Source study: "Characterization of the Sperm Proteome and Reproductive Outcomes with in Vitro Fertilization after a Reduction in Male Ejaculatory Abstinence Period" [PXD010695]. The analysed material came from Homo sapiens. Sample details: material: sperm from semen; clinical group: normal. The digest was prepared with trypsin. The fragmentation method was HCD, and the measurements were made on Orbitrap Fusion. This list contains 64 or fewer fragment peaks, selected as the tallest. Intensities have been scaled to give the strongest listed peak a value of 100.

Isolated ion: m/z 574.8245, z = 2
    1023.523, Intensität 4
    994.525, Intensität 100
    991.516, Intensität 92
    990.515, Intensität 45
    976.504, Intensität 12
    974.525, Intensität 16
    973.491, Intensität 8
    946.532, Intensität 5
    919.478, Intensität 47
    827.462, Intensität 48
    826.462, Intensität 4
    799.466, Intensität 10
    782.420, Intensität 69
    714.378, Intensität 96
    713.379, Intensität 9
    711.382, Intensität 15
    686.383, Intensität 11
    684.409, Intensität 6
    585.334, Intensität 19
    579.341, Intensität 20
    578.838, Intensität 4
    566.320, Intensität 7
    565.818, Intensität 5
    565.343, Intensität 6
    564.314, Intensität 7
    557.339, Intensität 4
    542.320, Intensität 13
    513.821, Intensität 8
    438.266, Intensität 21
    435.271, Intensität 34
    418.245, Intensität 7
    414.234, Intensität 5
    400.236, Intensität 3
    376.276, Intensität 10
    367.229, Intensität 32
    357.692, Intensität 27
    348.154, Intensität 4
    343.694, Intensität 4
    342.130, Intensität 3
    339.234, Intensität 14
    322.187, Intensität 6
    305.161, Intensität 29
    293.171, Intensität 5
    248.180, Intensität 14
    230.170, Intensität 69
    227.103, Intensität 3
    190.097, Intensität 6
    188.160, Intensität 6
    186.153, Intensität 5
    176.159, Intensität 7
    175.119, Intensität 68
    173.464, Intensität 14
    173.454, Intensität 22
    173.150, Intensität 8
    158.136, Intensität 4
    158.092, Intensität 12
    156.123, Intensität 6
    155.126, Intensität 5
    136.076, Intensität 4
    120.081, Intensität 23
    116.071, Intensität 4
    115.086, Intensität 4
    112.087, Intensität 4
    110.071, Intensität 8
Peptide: (tmt)-HAFEIFR (prob. 99%)
Modified residues: a TMT 6/10/11-plex tag on the N-terminus
Formula: C52[13C]4H82N13[15N]O12
Monoisotopic mass: 1147.6341 Da
Mass error: +0.3 ppm
Backbone bonds with an ion: 6 of 6
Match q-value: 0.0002
Measured neutral mass: 1147.634 Da
Residues the ladder does not order: none
Explained peaks: b4 714.38, intact tag 230.17, y6 782.42, y1 175.12, b5 827.46, y3 435.27, b1 367.23, y2-NH3 305.16, b4^2 357.69, F immonium 120.08, b2 438.27, b3 585.33, b6 974.53, y5 711.38, a1 339.23, y1-NH3 158.09, a4 686.38, a5 799.47, H immonium 110.07, y4 564.31, y3-NH3 418.25, y2 322.19, b5^2 414.23, a6 946.53, precursor-H2O^2 565.82, R-NH3 immonium 112.09, int. AFE 348.15, a3 557.34